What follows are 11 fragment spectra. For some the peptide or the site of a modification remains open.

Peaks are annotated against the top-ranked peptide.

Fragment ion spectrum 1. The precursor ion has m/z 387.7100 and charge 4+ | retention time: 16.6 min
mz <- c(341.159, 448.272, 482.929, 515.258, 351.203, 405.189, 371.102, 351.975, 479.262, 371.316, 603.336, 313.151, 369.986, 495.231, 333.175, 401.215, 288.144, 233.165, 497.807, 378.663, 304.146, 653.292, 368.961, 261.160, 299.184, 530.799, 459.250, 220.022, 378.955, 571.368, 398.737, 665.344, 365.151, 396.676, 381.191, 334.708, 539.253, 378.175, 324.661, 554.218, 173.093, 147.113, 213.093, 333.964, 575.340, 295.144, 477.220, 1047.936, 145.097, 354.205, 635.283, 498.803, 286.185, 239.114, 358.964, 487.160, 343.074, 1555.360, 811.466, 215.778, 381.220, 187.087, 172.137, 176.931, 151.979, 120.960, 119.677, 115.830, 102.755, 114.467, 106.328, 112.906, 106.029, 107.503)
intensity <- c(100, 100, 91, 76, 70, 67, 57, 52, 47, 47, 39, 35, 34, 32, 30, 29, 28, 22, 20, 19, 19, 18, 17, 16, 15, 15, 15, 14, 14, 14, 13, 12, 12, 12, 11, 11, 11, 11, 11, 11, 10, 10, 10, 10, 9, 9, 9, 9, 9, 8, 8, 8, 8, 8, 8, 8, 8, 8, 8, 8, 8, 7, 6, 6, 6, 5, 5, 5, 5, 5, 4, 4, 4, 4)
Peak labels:
ion	m/z
y1 +K	147.113
y6++	334.708
y7++ +Q	398.737
y8++ +V	448.272
y8+++	299.184
y9++ +V	497.807
y12+++ +HDE	459.250
y13+++ +A	482.929
b2 +TA	173.093
b4++ +HD	213.093
b5 +E	554.218
b6 +V	653.292
b6-H2O	635.283
a2	145.097
Best candidate: TAHDEVVQLHGTLK, 0.99

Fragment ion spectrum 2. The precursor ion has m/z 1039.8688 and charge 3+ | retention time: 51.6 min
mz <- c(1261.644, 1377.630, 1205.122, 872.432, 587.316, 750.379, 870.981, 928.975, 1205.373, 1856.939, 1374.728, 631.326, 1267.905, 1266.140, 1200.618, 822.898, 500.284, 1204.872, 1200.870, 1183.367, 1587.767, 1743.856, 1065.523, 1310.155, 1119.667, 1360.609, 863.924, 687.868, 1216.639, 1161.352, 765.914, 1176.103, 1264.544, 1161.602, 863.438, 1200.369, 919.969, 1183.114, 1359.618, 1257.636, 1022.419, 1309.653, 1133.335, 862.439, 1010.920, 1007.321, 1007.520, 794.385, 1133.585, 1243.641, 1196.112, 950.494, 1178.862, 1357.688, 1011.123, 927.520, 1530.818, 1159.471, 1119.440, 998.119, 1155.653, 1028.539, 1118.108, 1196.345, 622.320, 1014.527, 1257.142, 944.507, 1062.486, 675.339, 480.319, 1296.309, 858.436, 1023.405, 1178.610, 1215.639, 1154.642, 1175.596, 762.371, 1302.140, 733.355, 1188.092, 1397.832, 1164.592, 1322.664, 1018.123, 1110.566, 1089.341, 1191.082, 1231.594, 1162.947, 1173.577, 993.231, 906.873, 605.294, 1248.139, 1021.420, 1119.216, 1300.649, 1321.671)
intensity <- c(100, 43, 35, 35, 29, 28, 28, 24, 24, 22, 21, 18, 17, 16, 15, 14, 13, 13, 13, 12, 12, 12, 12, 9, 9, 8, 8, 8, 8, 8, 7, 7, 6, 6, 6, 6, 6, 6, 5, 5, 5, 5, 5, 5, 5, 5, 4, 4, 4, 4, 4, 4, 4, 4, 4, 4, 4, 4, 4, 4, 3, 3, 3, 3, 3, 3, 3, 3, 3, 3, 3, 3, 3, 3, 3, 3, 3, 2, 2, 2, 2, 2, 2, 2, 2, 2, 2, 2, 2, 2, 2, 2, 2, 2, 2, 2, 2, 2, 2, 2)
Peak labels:
ion	m/z
y4	500.284
y5 +S	587.316
y6 +Y	750.379
y8 +SL	950.494
y9 +D	1065.523
y10 +V	1164.592
y11 +P	1261.644
y11++	631.326
y12 +I	1374.728
y12++	687.868
y14 +GV	1530.818
y14++	765.914
y16++ +PI	870.981
y17++ +L	927.520
y23++	1257.142
y24++ +E	1321.671
b6	605.294
b7 +Q	733.355
b10 +NNT	1062.486
b12 +SD	1264.544
b13 +L	1377.630
b15 +PI	1587.767
b17 +GV	1743.856
b18 +I	1856.939
y11-H2O	1243.641
y11-H2O++	622.320
y23-H2O++	1248.139
b13-H2O	1359.618
b13-NH3	1360.609
int PIGVI	480.319
int PVDSLY	675.339
y23++ iso1	1257.636
Best candidate: GYALAEQNNTSDLPIGVIPVDSLYSPVER, 0.90

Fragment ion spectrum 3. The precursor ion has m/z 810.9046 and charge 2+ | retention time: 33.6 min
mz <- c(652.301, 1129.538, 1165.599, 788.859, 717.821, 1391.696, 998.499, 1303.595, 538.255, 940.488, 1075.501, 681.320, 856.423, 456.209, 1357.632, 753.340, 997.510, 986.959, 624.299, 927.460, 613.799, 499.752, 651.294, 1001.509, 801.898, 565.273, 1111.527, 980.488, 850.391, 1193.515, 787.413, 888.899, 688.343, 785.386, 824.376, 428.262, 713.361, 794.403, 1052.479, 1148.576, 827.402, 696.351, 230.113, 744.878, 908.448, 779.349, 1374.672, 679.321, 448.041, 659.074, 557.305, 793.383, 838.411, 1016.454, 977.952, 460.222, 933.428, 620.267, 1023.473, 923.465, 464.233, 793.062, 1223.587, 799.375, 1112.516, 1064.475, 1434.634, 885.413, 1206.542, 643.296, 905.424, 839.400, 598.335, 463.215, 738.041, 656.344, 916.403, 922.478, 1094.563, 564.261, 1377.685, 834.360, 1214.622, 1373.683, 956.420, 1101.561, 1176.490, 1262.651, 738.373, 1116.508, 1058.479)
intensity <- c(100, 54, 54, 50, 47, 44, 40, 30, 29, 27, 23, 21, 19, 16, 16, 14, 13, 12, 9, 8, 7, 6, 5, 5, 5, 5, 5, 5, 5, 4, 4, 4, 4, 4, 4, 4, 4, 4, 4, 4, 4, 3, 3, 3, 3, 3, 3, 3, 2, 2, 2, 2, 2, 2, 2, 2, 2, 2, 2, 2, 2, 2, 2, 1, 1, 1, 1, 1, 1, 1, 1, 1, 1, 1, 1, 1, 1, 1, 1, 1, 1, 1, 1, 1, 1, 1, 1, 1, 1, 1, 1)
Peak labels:
ion	m/z
y2 +PN	230.113
y4 +PE	456.209
y6 +PA	624.299
y7 +G	681.320
y8 +L	794.403
y9 +N	908.448
y10 +D	1023.473
y12 +SL	1223.587
b5	598.335
b6 +D	713.361
b7 +N	827.402
b8 +L	940.488
b9 +G	997.510
b10 +P	1094.563
b11 +A	1165.599
b12 +P	1262.651
b13 +E	1391.696
b13++	696.351
b14++ +P	744.878
b8-H2O	922.478
b8-NH3	923.465
b9-NH3	980.488
b11-NH3	1148.576
b13-H2O	1373.683
b13-NH3	1374.672
precursor-H2O++	801.898
Best candidate: FLHSLDNLGPAPEPN, 0.99

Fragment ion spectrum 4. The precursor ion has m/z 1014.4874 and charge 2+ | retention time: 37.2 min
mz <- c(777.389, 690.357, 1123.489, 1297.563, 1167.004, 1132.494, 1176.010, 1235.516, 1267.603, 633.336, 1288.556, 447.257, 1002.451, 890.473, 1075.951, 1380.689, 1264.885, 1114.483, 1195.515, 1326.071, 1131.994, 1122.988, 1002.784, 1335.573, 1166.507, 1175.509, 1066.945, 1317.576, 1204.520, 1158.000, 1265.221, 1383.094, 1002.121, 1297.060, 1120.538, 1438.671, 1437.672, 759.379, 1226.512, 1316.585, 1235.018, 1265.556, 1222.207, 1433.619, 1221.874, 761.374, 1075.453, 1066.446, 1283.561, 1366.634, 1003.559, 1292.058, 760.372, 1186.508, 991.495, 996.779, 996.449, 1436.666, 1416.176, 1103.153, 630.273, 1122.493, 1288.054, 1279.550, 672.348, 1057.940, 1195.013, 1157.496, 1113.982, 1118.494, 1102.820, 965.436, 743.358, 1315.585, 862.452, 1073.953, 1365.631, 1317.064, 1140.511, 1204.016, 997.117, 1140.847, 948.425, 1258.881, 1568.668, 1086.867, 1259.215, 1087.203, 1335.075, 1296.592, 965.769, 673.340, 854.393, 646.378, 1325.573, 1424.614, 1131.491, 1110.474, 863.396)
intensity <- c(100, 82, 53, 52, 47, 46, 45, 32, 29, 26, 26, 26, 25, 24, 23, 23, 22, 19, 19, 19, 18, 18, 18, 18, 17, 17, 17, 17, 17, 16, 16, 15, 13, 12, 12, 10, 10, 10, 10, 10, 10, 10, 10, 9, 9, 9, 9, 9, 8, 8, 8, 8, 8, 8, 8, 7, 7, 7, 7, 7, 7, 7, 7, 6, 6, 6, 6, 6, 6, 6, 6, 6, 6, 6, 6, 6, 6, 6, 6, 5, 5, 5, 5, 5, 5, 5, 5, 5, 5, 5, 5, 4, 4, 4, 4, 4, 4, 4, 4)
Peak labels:
ion	m/z
y6	646.378
y8 +TD	862.452
y9 +E	991.495
y10 +E	1120.538
y11 +F	1267.603
y12 +I	1380.689
b8	761.374
b15	1568.668
b7-H2O	630.273
b8-H2O	743.358
Best candidate: SASDTSVIFEETDGETVLK, 0.90

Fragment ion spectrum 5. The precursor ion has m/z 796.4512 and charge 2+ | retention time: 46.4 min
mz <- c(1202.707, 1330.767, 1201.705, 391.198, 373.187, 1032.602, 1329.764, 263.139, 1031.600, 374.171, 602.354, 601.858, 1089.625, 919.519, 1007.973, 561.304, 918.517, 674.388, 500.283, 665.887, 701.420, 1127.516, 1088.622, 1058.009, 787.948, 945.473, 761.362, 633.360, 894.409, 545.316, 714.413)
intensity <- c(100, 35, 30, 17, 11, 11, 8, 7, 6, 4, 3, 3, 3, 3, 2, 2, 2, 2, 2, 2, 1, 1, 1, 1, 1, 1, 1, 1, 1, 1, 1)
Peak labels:
ion	m/z
y2 +PF	263.139
y3 +Q	391.198
y5 +GI	561.304
y6 +L	674.388
b9	918.517
b10 +L	1031.600
b11 +G	1088.622
b12 +I	1201.705
b13 +Q	1329.764
y3-H2O	373.187
y3-NH3	374.171
b9 iso1	919.519
Best candidate: AAAVQIHNLLGIQPF, 0.90

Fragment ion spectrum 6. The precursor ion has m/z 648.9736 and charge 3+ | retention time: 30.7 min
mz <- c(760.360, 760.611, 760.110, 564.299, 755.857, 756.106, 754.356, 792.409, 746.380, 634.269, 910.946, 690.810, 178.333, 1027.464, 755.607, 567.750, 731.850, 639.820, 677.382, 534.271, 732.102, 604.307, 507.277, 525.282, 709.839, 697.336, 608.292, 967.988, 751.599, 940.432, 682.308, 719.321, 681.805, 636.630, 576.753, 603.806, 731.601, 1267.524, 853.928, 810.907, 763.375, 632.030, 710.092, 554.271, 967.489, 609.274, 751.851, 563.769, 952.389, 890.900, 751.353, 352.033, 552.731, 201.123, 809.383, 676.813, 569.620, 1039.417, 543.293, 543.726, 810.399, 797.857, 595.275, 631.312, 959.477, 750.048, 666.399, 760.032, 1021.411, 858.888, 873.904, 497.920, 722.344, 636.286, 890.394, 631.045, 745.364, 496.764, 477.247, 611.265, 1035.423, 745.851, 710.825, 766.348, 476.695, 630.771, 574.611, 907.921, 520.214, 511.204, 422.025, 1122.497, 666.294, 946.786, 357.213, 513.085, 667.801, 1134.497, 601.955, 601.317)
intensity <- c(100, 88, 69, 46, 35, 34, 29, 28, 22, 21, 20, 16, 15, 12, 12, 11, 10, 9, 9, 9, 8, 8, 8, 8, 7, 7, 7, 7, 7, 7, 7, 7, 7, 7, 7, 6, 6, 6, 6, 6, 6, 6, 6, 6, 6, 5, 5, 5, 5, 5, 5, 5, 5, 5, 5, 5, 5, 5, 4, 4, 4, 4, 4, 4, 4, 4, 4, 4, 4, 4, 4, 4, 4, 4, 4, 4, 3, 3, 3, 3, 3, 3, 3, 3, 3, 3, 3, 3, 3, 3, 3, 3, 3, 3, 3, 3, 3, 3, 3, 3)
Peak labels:
ion	m/z
y5	507.277
y6 +G	564.299
y7 +I	677.382
y8 +D	792.409
y10++ +SI	496.764
b7	952.389
b7++	476.695
b8 +S	1039.417
b8++	520.214
b9++ +I	576.753
b10 +D	1267.524
b10++	634.269
b11++ +I	690.810
b12++ +G	719.321
b8-H2O	1021.411
b8-H2O++	511.204
b9-H2O	1134.497
b9-H2O++	567.750
b11-H2O++	681.805
b16-H2O++	890.394
b11-H2O++ iso1	682.308
b16-H2O++ iso1	890.900
Best candidate: MEEHYYVSIDIGSSSVK with an M+1 precursor, 0.80; something unlisted, 0.20

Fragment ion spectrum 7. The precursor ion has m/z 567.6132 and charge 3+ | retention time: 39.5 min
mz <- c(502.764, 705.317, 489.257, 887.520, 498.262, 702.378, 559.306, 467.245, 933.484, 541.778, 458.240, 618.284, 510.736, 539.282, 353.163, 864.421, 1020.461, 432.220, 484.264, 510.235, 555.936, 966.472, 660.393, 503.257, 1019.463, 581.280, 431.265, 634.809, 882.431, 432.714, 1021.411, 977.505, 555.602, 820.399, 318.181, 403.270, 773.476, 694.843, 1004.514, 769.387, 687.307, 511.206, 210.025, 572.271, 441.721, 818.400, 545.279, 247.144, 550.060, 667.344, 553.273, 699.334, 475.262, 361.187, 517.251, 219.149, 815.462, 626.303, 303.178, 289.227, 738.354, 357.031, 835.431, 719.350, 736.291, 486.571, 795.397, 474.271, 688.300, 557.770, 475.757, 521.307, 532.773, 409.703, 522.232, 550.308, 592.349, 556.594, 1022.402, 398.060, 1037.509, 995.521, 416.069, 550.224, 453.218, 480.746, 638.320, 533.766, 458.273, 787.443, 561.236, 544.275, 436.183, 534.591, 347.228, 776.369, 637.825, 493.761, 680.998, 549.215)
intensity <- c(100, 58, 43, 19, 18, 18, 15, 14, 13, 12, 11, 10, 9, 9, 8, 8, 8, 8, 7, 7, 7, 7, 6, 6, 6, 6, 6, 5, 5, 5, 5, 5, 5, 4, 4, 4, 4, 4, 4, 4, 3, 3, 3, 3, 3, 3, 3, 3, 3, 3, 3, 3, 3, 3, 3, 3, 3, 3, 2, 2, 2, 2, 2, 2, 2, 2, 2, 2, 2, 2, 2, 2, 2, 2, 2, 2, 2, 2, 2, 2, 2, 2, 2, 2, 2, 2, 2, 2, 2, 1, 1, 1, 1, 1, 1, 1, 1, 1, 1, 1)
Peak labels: -
Best candidate: not identified

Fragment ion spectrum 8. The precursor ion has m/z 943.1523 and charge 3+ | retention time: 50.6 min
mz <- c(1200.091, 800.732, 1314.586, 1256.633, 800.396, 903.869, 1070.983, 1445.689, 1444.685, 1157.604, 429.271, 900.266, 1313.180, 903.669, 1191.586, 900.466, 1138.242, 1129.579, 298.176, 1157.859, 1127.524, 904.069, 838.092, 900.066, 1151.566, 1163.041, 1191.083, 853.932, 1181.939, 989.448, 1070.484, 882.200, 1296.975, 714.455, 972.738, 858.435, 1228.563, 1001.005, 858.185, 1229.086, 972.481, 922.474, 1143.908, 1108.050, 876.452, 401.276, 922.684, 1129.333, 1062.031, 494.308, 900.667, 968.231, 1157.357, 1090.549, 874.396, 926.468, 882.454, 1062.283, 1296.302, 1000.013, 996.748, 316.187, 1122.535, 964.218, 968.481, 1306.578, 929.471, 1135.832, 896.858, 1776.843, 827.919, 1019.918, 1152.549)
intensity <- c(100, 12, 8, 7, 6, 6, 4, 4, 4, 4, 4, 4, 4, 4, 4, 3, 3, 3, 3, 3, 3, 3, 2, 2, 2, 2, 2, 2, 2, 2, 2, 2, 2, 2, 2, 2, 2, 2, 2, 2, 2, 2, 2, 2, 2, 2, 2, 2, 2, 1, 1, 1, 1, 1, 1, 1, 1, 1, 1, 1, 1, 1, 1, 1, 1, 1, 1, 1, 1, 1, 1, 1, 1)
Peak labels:
ion	m/z
y4	494.308
y16++	1000.013
y18++ +SE	1108.050
y19++ +S	1151.566
y20++ +P	1200.091
y21++ +L	1256.633
y21+++	838.092
y22++ +L	1313.180
b3 +TTL	316.187
b4 +L	429.271
y20-H2O++	1191.083
y20-NH3++	1191.586
b3-H2O	298.176
a4	401.276
Best candidate: TTLLPSSETNYLLDEWVLEEPHLK, 0.90

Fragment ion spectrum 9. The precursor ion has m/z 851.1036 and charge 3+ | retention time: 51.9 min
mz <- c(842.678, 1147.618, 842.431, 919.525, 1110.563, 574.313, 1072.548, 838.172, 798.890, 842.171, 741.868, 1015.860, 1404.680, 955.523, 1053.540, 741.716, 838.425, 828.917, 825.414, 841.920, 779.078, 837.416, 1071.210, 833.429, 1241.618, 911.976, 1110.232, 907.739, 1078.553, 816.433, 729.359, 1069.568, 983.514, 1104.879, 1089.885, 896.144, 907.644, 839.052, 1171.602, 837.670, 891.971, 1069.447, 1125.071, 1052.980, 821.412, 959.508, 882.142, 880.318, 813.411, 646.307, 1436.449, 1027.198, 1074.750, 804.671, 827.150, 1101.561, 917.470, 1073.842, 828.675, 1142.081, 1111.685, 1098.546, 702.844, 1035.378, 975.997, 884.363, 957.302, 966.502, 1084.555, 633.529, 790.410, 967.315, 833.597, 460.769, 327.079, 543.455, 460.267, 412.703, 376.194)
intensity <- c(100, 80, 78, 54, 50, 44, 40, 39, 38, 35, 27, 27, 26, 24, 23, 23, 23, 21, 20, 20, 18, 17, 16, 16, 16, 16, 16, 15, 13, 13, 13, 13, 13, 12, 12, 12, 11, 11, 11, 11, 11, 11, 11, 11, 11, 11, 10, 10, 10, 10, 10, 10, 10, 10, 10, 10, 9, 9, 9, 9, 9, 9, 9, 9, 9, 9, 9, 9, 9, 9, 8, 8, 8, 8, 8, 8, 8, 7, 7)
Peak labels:
ion	m/z
y9	919.525
y9++	460.267
y11 +PM	1147.618
y11++	574.313
y14++ +N[Deamidated]GY	741.868
y15++ +N	798.890
y17++ +IL	911.976
y18++ +Q	975.997
b6	729.359
b8 +IL	955.523
b9 +N	1069.568
b11 +N[Deamidated]G	1241.618
b12 +Y	1404.680
b7-NH3	825.414
y9++ iso1	460.769
Best candidate: MLNEIQILNN[Deamidated]GYPMPSVGLGVYK, 0.85; something unlisted, 0.15

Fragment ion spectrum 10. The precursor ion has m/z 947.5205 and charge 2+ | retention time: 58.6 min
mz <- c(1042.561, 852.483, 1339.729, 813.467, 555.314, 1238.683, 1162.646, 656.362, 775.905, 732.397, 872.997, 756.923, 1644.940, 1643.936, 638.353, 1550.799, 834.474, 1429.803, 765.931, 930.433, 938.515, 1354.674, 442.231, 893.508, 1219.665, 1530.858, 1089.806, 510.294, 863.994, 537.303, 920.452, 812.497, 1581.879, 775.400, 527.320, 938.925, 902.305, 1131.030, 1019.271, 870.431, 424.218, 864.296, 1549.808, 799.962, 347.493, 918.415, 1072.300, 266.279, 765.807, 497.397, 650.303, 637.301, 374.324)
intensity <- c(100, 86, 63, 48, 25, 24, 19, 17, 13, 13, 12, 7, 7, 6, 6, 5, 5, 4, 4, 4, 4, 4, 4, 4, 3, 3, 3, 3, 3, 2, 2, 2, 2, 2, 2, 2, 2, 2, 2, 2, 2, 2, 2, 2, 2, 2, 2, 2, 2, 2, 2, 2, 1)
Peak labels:
ion	m/z
y7	732.397
y11	1042.561
y13 +PV	1238.683
y14 +T	1339.729
b5	442.231
b6 +I	555.314
b7 +T	656.362
b9 +PV	852.483
b13	1162.646
b14 +G	1219.665
b16 +PL	1429.803
b17 +T	1530.858
b18 +I	1643.936
b5-H2O	424.218
b6-H2O	537.303
b7-H2O	638.353
b9-H2O	834.474
a6	527.320
precursor-H2O++	938.515
b18 iso1	1644.940
Best candidate: EIAGAITPVPGGVGPLTITM, 0.90

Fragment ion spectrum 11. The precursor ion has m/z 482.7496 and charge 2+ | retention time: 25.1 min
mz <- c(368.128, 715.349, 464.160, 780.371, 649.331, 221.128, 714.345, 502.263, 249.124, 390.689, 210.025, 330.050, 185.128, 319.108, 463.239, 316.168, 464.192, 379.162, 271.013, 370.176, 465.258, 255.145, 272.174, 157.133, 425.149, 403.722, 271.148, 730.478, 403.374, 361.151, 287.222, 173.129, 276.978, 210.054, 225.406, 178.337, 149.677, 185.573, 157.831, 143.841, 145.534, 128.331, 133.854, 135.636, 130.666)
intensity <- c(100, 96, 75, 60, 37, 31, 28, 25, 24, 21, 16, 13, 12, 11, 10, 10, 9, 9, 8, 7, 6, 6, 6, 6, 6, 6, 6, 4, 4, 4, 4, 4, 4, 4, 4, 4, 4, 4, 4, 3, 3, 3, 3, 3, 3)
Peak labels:
ion	m/z
y5	502.263
y6 +F	649.331
y7 +M	780.371
y7++	390.689
b2 +AL	185.128
b3 +M	316.168
b4 +F	463.239
a2	157.133
Best candidate: ALMFPSGNK, 0.25; something unlisted, 0.75

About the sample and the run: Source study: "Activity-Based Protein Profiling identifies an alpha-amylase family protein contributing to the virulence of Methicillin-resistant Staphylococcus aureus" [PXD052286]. The sample was taken from Staphylococcus aureus. Activity-based protein profiling was used to find active retaining glycosidases in methicillin-resistant Staphylococcus aureus as possible drug targets. Live USA300 JE2 cells were labelled with a cocktail of three biotinylated glycosidase probes or with DMSO vehicle, in three biological replicates, and the probe-bound proteins were enriched on streptavidin and identified by LC-MS/MS. Candidate enzymes were then tested by CRISPRi silencing for growth, biofilm formation and virulence. Enzyme: trypsin. MS/MS on LTQ Orbitrap, fragmentation by CID.